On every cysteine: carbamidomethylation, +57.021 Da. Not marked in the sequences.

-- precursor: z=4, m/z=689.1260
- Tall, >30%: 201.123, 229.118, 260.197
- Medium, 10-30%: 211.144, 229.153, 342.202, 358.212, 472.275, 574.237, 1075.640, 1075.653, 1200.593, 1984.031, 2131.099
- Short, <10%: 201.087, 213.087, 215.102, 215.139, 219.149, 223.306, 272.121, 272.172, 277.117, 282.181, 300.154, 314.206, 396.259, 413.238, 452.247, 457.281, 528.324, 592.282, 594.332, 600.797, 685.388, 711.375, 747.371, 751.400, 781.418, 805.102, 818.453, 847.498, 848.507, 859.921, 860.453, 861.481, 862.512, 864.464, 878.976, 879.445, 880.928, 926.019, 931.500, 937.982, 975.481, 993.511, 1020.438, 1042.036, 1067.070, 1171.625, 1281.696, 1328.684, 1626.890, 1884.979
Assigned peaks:
260.20	y2 +IK
472.28	y4 +PD
747.37	y7 +GSM
860.45	y8 +I
975.48	y9 +D
1200.59	y11 +PQ
600.80	y11^2
1328.68	y12 +K
1626.89	y15 +GLK
1884.98	y17 +EE
1984.03	y18 +V
2131.10	y19 +F
229.12	b2 +DL
342.20	b3 +I
413.24	b4 +A
592.28	y11-17^2
1067.07	b20-18^2
201.12	a2
314.21	a3
211.14	int(PI)
213.09	int(PD)
282.18	int(IAP)
300.15	int(EGL)
358.21	int(PIF)
457.28	int(PIFV)
What it could be:
* DLIAPIFVEEGLKKPQDIGSMPDIK - 99%
Mods: none; Formula: C125H205N29O38S; Calculated monoisotopic mass: 2752.4721 Da; Mass error: +1.0 ppm; Matched intensity: 67%; Bonds covered: 14 of 24; Protein: Delta-aminolevulinic acid dehydratase (hemB21, A0A060HM47); Residues: 40-64; Observed mass: 2752.475 Da

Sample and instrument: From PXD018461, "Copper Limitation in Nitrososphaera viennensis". The analysed material came from Nitrososphaera viennensis EN76. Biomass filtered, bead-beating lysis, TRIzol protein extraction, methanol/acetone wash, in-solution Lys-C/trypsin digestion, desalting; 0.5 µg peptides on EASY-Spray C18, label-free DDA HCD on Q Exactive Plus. Conditions of this sample: strain: EN76; material: cells; treatment: copper limitation (TETA chelator); time: 13 days; extract: TRIzol protein extract. The protein sample was treated with trypsin for digestion. The mass spectrometer used for acquisition was Q Exactive Plus. These are deconvoluted peaks, so an ion of higher charge, the precursor included, can appear at its 1+ m/z.